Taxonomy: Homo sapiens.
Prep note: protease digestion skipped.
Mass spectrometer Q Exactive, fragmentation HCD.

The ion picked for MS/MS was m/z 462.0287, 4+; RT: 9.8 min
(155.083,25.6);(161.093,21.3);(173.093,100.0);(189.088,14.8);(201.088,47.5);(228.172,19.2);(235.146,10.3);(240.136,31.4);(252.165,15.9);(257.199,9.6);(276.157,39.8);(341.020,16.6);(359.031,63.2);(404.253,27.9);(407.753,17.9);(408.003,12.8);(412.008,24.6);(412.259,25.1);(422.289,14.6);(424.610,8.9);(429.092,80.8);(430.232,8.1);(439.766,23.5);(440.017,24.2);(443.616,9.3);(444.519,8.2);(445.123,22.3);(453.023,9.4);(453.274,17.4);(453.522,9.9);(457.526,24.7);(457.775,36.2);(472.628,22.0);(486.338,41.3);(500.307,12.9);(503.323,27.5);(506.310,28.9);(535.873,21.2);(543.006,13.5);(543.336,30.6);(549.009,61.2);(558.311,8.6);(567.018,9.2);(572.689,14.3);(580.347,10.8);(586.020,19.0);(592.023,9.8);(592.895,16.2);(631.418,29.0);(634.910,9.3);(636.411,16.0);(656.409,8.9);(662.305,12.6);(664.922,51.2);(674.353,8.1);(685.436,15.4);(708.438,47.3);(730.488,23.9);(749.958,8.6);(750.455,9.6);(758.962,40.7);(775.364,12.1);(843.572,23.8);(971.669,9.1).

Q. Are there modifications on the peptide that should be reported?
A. No modification to report.

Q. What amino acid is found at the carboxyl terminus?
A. That is glutamate (E).

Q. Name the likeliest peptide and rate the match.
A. AEKTSGSNVKIVKVKKE
P(correct): 0.99
Not ruled out: -

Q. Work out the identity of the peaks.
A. 161.093 (TS-CO internal), 173.093 (a2), 189.088 (TS internal), 201.088 (b2), 228.172 (VK internal), 252.165 (y4^2+), 257.199 (KK internal), 276.157 (y2), 404.253 (y3), 412.008 (y15^4+), 412.259 (y15^4+ 13C), 422.289 (y7^2+), 424.610 (y11^3+), 430.232 (b4), 443.616 (y12^3+), 457.526 (precursor-H2O^4+), 457.775 (precursor-NH3^4+), 472.628 (y13^3+), 486.338 (y8^2+), 503.323 (y4), 506.310 (y14^3+), 535.873 (y9^2+), 549.009 (y15^3+), 558.311 (b11^2+), 592.023 (y16^3+), 592.895 (y10^2+), 631.418 (y5), 636.411 (y11^2+), 656.409 (y12-NH3^2+), 664.922 (y12^2+), 708.438 (y13^2+), 730.488 (y6), 749.958 (y14-H2O^2+), 750.455 (y14-NH3^2+), 758.962 (y14^2+), 775.364 (b8), 843.572 (y7), 971.669 (y8)